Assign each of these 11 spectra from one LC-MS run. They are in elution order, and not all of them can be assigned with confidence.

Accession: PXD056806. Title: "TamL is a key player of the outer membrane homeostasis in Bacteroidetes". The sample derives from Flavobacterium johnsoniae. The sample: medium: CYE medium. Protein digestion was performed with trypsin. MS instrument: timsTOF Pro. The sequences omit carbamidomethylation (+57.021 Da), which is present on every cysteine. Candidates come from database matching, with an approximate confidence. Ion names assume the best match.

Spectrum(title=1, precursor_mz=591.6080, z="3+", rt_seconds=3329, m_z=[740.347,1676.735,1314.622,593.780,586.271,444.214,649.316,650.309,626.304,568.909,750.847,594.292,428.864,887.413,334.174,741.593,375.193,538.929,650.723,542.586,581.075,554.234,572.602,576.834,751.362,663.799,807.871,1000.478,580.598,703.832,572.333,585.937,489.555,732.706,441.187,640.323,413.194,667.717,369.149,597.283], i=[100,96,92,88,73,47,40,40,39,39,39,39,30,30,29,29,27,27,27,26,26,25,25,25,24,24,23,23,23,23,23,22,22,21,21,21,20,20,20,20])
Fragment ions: [(375.193, "y3 +AQ(+0.98)R"), (626.304, "y5 +NH"), (740.347, "y6 +N"), (887.413, "y7 +F"), (444.214, "y7++"), (1000.478, "y8 +I"), (593.780, "y10++ +DA"), (1314.622, "y11 +Q"), (750.847, "y12++ +W"), (807.871, "y13++ +N"), (572.602, "y14+++ +T"), (441.187, "b4-H2O"), (585.937, "precursor-NH3+++")]
Call: GTNWQDAIFNNHAQ(+0.98)R (prob. 0.80); GTNWQDAIFNN(+0.98)HAQR (prob. 0.15)
Positional isomers that this scan does not fully resolve.

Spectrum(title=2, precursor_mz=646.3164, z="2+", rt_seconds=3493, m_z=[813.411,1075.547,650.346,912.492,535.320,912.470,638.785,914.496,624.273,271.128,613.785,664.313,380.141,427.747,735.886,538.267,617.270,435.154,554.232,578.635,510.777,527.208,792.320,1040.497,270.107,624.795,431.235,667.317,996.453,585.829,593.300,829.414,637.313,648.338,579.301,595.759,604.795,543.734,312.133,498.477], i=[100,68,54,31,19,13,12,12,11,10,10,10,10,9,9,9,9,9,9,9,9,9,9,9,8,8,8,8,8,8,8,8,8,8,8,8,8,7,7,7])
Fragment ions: [(535.320, "y5"), (650.346, "y6 +D"), (813.411, "y7 +Y"), (912.492, "y8 +V"), (1075.547, "y9 +Y"), (538.267, "y9++"), (380.141, "b3 +SQ(+0.98)Y"), (624.273, "b5-H2O"), (637.313, "precursor-H2O++")]
Call: SQ(+0.98)YVYDAGFIK (prob. 0.95)

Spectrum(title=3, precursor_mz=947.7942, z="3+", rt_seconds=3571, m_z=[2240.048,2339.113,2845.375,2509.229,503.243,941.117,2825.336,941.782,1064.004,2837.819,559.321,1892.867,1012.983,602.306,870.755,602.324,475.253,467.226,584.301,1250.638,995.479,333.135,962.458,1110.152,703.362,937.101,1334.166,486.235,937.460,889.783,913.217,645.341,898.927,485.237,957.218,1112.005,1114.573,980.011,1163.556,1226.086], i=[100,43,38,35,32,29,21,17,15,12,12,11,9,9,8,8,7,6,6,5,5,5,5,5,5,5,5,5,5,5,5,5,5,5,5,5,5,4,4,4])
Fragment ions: [(559.321, "y9++"), (645.341, "y11++ +GD"), (898.927, "y15++"), (1012.983, "y17++ +DI"), (2240.048, "y19 +NT"), (2339.113, "y20 +V"), (2509.229, "y22 +GI"), (870.755, "y23+++ +T"), (1334.166, "y24++ +G"), (333.135, "b4"), (503.243, "b6 +GI"), (602.306, "b7 +V"), (1892.867, "y16-NH3"), (1112.005, "y19-NH3++"), (485.237, "b6-H2O"), (584.301, "b7-H2O"), (475.253, "a6"), (941.782, "precursor-H2O+++")]
Call: SSGTGIVNTDIDYNN(+0.98)GDPNIKNIYQK (prob. 0.75); SSGTGIVNTDIDYN(+0.98)NGDPNIKNIYQK (prob. 0.10)
Positional isomers that this scan does not fully resolve.

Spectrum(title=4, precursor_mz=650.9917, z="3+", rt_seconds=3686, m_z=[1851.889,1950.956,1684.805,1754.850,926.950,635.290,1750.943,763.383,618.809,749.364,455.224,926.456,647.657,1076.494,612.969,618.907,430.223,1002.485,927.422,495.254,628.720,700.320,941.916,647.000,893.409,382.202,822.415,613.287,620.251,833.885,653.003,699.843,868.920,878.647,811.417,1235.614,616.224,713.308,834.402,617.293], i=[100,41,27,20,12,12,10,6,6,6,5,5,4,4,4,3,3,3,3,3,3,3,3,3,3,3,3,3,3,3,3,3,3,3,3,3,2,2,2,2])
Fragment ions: [(635.290, "y5"), (763.383, "y6 +K"), (382.202, "y6++"), (1235.614, "y10"), (699.843, "y11++ +Y"), (749.364, "y12++ +V"), (1754.850, "y15 +AGE"), (1851.889, "y16 +P"), (926.456, "y16++"), (617.293, "y5-H2O"), (430.223, "y7-NH3++"), (833.885, "y14-NH3++"), (868.920, "y15-H2O++")]
Call: VPAGEVYTEEIKNSQMR (prob. 0.90)

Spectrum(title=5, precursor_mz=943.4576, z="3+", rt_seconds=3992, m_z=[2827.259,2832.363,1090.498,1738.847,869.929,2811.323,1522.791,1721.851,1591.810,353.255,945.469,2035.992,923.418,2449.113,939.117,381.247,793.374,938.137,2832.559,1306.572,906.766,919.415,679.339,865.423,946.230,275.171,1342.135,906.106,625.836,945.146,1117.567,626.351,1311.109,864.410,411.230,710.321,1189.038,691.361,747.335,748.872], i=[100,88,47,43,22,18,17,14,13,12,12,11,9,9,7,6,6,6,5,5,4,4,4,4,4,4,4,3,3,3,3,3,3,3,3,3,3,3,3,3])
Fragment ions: [(275.171, "y2 +QK"), (793.374, "y8"), (864.410, "y9 +A"), (1090.498, "y11 +PE"), (1306.572, "y13 +SE"), (710.321, "y14++ +L"), (1189.038, "y23++"), (381.247, "b4"), (1522.791, "b15"), (1738.847, "b17 +SE"), (869.929, "b17++"), (2035.992, "b20 +PEA"), (919.415, "y18-NH3++"), (1591.810, "b16-H2O"), (1721.851, "b17-NH3"), (2449.113, "b25-H2O"), (353.255, "a4")]
Call: LPGLASGQIHGAFCLSEPEAGSDATSQK (prob. 0.90)

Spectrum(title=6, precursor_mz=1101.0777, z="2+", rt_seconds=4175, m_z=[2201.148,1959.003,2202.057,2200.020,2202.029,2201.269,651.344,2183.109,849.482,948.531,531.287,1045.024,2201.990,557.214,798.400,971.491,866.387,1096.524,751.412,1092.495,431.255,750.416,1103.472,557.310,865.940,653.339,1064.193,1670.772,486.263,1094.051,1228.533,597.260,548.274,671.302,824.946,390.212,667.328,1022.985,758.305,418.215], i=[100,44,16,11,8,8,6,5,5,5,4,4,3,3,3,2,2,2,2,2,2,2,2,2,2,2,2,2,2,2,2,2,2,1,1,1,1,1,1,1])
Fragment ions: [(431.255, "y4"), (651.344, "y6 +GY"), (750.416, "y7 +V"), (849.482, "y8 +V"), (1959.003, "y18"), (971.491, "y18-NH3++"), (2201.148, "precursor")]
Call: LQ(+0.98)PESQNLNEVVVVGYGVQK (prob. 0.45); LQPESQNLNEVVVVGYGVQK as its M+1 isotope (prob. 0.30); another sequence or form (prob. 0.25)
Deamidation and a 13C precursor both add about 1 Da.

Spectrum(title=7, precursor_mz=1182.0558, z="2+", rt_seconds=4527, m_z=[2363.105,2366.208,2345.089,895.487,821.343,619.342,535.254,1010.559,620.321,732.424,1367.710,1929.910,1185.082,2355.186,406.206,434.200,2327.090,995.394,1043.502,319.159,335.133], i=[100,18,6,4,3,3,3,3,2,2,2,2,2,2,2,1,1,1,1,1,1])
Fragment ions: [(619.342, "y6"), (732.424, "y7 +L"), (895.487, "y8 +Y"), (1367.710, "y12"), (1929.910, "y18"), (1043.502, "y20++ +GV"), (335.133, "b4"), (434.200, "b5 +V"), (535.254, "b6 +T"), (406.206, "a5"), (2363.105, "precursor")]
Call: GGYGVTGN(+0.98)DSSPDFLYLSTIGNK (prob. 0.40); GGYGVTGNDSSPDFLYLSTIGNK as its M+1 isotope (prob. 0.10); another sequence or form (prob. 0.50)

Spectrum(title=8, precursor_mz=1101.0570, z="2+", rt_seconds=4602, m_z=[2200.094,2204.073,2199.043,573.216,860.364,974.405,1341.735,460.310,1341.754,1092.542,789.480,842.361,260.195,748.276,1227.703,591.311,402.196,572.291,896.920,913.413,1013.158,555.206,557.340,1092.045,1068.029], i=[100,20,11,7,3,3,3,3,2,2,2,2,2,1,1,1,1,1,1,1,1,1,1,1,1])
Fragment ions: [(260.195, "y2 +LK"), (460.310, "y4 +TV"), (789.480, "y7 +ESL"), (1227.703, "y11"), (1341.735, "y12 +N"), (573.216, "b6"), (860.364, "b9 +SSI"), (974.405, "b10 +N"), (555.206, "b6-H2O"), (842.361, "b9-H2O"), (1092.045, "precursor-H2O++"), (1092.542, "precursor-NH3++")]
Call: DN(+0.98)GDGISSINPNNIESLTVLK (prob. 0.80); another sequence or form (prob. 0.20)

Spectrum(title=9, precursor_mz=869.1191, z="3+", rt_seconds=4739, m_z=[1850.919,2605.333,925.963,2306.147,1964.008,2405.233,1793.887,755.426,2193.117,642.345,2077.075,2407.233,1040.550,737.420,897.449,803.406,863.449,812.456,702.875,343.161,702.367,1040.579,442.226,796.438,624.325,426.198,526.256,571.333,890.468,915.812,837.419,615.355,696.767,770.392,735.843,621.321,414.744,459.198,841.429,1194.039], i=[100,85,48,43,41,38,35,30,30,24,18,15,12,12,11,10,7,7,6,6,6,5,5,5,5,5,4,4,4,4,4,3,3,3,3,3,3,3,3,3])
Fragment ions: [(571.333, "y11++"), (702.367, "y13++ +FD"), (1793.887, "y17"), (897.449, "y17++"), (1850.919, "y18 +G"), (925.963, "y18++"), (1964.008, "y19 +L"), (2077.075, "y20 +L"), (2306.147, "y22 +ND"), (2405.233, "y23 +V"), (642.345, "b6"), (755.426, "b7 +L"), (812.456, "b8 +G"), (624.325, "b6-H2O"), (737.420, "b7-H2O"), (863.449, "precursor-NH3+++"), (2605.333, "precursor"), (343.161, "int. NDL"), (702.875, "y13++ iso1")]
Call: TVVNDLLGGGEFFDNTVASLRPAGR (prob. 0.90)

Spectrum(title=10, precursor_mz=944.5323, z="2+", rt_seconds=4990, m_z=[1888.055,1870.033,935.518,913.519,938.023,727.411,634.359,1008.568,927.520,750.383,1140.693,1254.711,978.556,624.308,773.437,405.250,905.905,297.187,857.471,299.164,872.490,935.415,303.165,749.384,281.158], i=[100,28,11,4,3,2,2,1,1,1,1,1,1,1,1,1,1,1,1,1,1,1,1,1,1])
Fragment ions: [(727.411, "y7"), (913.519, "y9 +SV"), (1254.711, "y12 +DLL"), (773.437, "y14++ +YK"), (634.359, "b5"), (749.384, "b6 +D"), (1888.055, "precursor")]
Call: QTIYKDLLSVLTAASHK (prob. 0.90)

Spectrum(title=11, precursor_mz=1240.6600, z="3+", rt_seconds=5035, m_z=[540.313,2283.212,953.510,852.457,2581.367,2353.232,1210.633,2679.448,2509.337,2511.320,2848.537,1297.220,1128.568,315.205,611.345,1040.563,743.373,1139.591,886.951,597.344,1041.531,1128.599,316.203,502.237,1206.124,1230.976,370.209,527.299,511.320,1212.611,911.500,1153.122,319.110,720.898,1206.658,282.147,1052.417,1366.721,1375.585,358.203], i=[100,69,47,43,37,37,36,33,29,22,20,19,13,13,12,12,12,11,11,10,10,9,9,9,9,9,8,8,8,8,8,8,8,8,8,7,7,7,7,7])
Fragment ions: [(315.205, "y3 +PAK"), (540.313, "y6 +PGA"), (611.345, "y7 +A"), (852.457, "y10 +PSG"), (953.510, "y11 +T"), (1139.591, "y13 +VS"), (1210.633, "y14 +A"), (1366.721, "y16 +GV"), (2848.537, "y31"), (502.237, "b5"), (743.373, "b7 +IQ"), (1128.568, "b11"), (2353.232, "b23"), (2509.337, "b25 +GV"), (2679.448, "b27 +AV"), (370.209, "int. IQQ")]
Call: IDMAAIQQTGVSSIDQLLVGQIAGVAVSTPSGAPGAPAK as its M+1 isotope (prob. 0.65); IDMAAIQQTGVSSIDQ(+0.98)LLVGQIAGVAVSTPSGAPGAPAK (prob. 0.15); IDMAAIQQTGVSSIDQLLVGQ(+0.98)IAGVAVSTPSGAPGAPAK (prob. 0.10)